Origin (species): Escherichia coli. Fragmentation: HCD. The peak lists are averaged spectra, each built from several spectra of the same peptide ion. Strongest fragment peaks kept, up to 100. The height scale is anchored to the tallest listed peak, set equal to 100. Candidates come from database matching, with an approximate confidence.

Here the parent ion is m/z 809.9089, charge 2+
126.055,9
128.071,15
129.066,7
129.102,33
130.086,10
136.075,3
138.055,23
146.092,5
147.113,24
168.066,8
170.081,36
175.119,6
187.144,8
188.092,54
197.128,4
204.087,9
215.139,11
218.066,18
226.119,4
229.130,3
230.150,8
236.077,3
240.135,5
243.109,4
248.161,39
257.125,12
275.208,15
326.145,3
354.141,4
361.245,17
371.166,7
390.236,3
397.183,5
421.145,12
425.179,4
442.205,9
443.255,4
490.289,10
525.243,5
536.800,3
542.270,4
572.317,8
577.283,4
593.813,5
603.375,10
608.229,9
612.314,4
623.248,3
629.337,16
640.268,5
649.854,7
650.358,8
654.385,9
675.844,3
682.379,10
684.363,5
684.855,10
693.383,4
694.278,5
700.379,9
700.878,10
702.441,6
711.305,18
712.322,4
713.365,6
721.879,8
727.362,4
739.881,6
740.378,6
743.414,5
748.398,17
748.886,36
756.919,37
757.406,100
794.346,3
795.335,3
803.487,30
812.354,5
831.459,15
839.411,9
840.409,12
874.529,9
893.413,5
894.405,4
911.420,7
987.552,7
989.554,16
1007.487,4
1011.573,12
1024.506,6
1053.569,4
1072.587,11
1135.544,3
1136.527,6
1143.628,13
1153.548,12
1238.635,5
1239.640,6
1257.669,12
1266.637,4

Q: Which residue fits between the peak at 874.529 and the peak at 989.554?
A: The distance between the peaks is 115.025, which fits the residue mass of aspartate (D), 115.027.

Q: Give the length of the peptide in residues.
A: Residues: 15.

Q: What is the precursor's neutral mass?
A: 1617.803 Da. Working: subtract the proton mass 1.00728 from the m/z, then multiply by 2.

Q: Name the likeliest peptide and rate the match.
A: AGQNAM[Carbamidomethyl]DATVLEITK
Probability correct: 0.99
Alternative assignments: none in contention

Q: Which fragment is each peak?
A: [(129.066, "b2"), (129.102, "y1-H2O"), (130.086, "y1-NH3"), (147.113, "y1"), (229.130, "a3"), (230.150, "y2-H2O"), (248.161, "y2"), (257.125, "b3"), (354.141, "b4-NH3"), (361.245, "y3"), (371.166, "b4"), (425.179, "b5-NH3"), (442.205, "b5"), (443.255, "int TVLE"), (490.289, "y4"), (603.375, "y5"), (702.441, "y6"), (803.487, "y7"), (874.529, "y8"), (989.554, "y9")]

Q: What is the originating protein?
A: RNA chaperone ProQ (proQ, P45577), residues 196 to 210.